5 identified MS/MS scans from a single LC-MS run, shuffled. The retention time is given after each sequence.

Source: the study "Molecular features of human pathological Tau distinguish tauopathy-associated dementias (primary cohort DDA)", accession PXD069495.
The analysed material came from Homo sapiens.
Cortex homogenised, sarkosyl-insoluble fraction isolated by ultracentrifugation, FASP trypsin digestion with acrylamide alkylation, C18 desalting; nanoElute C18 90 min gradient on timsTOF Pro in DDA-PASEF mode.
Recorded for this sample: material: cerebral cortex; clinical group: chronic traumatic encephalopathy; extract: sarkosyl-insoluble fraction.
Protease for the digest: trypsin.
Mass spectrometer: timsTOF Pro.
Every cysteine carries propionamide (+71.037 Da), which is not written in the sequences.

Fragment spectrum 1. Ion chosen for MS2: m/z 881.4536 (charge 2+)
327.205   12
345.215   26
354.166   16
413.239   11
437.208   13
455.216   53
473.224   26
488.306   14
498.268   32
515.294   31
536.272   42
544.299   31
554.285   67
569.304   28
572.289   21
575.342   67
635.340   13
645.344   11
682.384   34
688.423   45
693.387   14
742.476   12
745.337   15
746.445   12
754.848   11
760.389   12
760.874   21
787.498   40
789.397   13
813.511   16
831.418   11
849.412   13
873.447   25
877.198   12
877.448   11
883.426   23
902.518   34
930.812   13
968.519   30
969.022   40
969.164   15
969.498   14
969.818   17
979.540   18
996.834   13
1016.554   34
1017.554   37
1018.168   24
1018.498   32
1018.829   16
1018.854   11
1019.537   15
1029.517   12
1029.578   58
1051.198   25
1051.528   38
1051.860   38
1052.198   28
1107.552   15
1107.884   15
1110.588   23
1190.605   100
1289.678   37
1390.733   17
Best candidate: ELETVCNDVLSLLDK
P(correct): 99%
Fragment assignments:
ion	m/z
y10	1190.605
y5	575.342
b5-H2O	554.285
b4-H2O	455.216
y6	688.423
y7	787.498
y11	1289.678
y9 isotope	1017.554
y8	902.518
y9	1016.554
a5	544.299
b4	473.224
b5	572.289
y12	1390.733
b3-H2O	354.166
y4	488.306
y13^2+	760.389
y11^2+	645.344
RT: 94.6 min

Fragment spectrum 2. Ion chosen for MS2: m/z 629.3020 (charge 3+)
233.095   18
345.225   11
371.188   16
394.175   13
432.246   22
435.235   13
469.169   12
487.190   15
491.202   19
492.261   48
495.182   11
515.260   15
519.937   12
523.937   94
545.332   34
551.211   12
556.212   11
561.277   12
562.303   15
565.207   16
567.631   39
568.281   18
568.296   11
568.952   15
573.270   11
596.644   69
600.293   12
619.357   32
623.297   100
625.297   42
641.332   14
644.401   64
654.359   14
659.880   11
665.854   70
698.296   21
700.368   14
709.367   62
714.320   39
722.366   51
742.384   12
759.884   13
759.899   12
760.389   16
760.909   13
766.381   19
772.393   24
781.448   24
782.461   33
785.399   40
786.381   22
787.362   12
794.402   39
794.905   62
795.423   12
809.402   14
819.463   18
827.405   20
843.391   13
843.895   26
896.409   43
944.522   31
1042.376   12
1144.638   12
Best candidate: QVWDNALYCVMGPYR
P(correct): 99%
Fragment assignments:
ion	m/z
y5	623.297
y6	722.366
y4	492.261
y7	896.409
b6	714.320
b7	827.405
y3	435.235
RT: 85.6 min

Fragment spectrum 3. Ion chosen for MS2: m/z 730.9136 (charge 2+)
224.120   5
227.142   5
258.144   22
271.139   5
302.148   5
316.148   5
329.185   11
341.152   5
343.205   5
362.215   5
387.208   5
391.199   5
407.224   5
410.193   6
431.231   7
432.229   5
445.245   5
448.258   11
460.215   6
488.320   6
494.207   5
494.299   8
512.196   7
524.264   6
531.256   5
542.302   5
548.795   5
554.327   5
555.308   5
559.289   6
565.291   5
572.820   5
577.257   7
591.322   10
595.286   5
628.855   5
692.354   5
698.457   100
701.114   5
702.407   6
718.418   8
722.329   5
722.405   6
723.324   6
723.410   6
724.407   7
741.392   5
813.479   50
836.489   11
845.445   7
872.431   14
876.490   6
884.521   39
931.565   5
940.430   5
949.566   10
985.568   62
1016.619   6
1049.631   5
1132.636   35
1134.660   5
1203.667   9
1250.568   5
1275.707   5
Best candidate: SVAAFTADPLSLLR
P(correct): 99%
Fragment assignments:
ion	m/z
y6	698.457
y9	985.568
y7	813.479
y8	884.521
y10	1132.636
b3	258.144
b4	329.185
y11	1203.667
y4	488.320
b6-H2O	559.289
prec-NH3^2+	722.405
y12-H2O^2+	628.855
internal AAFT	391.199
RT: 92.9 min

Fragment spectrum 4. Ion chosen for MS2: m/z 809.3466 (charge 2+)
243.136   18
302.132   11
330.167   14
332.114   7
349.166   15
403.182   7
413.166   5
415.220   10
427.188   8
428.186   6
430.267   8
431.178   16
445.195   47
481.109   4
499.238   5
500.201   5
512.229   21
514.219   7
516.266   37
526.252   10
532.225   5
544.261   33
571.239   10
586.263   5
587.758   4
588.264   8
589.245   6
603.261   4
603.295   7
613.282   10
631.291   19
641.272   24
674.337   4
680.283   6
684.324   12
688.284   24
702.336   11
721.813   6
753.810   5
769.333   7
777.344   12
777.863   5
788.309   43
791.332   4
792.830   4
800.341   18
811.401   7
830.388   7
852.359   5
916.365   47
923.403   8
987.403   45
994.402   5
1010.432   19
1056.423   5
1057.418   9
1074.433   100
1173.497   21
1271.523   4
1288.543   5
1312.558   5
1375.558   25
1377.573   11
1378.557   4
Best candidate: LESDVSAQM[Oxidation]EYCR
P(correct): 99%
Fragment assignments:
ion	m/z
y8	1074.433
y6	916.365
b4	445.195
y7	987.403
y5	788.309
a5	516.266
b5	544.261
y11	1375.558
y4	641.272
y11^2+	688.284
y3	512.229
y9	1173.497
b6	631.291
y8-CH4SO	1010.432
prec-H2O^2+	800.341
b2	243.136
internal ESDV	431.178
y2	349.166
b3	330.167
b7-H2O	684.324
prec-CH4SO^2+	777.344
b7	702.336
b6-H2O	613.282
b5-H2O	526.252
y8-NH3	1057.418
y7-CH4SO	923.403
b4-H2O	427.188
a6	603.295
b8	830.388
y10	1288.543
y8-H2O	1056.423
a7	674.337
RT: 30.2 min

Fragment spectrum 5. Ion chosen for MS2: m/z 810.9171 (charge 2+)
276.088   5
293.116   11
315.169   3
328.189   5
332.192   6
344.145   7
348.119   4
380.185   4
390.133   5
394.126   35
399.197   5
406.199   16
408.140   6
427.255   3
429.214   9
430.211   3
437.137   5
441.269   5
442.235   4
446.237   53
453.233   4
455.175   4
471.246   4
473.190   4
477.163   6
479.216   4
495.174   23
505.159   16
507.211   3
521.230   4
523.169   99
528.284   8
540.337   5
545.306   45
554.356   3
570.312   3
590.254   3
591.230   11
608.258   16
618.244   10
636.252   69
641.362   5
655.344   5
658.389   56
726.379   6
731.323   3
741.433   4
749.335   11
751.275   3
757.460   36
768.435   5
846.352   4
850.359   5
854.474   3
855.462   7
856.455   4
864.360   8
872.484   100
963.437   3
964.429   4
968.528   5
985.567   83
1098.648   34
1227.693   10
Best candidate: DDYELIDVLVNNAK
P(correct): 99%
Fragment assignments:
ion	m/z
y8	872.484
b4	523.169
y9	985.567
b5	636.252
y6	658.389
y4	446.237
y5	545.306
y7	757.460
b3	394.126
y10	1098.648
a4	495.174
b4-H2O	505.159
internal YEL	406.199
a5	608.258
internal YE	293.116
b6	749.335
b5-H2O	618.244
y11	1227.693
y4-NH3	429.214
b7	864.360
y5-NH3	528.284
y8-NH3	855.462
internal DYE	408.140
y3	332.192
internal IDV	328.189
y6-NH3	641.362
y9-NH3	968.528
internal DYE-H2O	390.133
internal LIDV	441.269
internal VNNA	399.197
b7-H2O	846.352
internal ELID	471.246
y3-NH3	315.169
internal DVLV	427.255
b6-H2O	731.323
y8-H2O	854.474
b8	963.437
RT: 94.3 min